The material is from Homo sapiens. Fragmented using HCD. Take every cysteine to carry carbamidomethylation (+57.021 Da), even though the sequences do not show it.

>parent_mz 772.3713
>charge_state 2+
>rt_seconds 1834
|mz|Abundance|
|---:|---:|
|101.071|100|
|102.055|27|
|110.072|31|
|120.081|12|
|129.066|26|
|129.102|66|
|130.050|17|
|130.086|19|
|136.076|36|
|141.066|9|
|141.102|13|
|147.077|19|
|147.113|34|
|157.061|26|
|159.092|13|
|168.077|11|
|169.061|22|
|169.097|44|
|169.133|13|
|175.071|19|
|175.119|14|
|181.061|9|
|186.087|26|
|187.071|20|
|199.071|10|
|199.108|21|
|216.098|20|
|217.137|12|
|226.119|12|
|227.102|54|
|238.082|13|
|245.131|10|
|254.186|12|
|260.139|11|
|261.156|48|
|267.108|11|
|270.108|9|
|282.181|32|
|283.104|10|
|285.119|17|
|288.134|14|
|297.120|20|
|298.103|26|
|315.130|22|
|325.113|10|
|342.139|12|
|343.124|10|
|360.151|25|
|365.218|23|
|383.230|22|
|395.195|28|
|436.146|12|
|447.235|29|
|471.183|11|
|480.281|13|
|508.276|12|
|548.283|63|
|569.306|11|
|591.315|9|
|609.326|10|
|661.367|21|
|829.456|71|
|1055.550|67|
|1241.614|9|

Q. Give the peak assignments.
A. {"147.11": "y1+", "261.16": "y2+", "447.24": "y3+", "548.28": "y4+", "661.37": "y5+", "829.46": "y7+", "1055.55": "y9+", "1241.61": "y11+", "175.07": "b2+", "360.15": "b4+", "129.10": "y1-H2O+", "130.09": "y1-NH3+", "157.06": "b2-H2O+", "285.12": "b3-H2O+", "342.14": "b4-H2O+", "343.12": "b4-NH3+", "471.18": "b5-H2O+", "147.08": "a2+", "282.18": "PAI internal", "297.12": "QGE-H2O internal", "315.13": "QGE internal", "383.23": "PAIT internal", "395.20": "PEPA internal", "508.28": "PEPAI internal", "569.31": "PAITW internal", "609.33": "PEPAIT internal", "101.07": "imm. Q", "102.06": "imm. E", "159.09": "imm. W"}

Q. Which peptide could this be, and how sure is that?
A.
- SSQGEPEPAITWNK: confident, 99%

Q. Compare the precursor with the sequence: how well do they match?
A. The error is -2.2 ppm relative to the theoretical m/z of 772.3730.

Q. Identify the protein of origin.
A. Peroxidasin homolog (PXDN, Q92626), residues 547 to 560.